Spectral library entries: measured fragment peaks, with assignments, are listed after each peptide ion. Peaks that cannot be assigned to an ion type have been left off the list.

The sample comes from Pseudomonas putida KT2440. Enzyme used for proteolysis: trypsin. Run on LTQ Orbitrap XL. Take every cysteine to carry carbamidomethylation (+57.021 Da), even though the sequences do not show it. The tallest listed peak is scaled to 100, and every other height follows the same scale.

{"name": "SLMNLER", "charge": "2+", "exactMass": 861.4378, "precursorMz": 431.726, "msms": {"86.097": [28, "imm L/I"], "87.056": [2, "imm N"], "104.053": [18, "imm M"], "173.128": [100, "a2"], "175.119": [16, "y1"], "201.123": [21, "b2"], "417.244": [4, "y3"], "531.288": [22, "y4"], "662.326": [58, "y5"]}}
Assignment confidence: 98%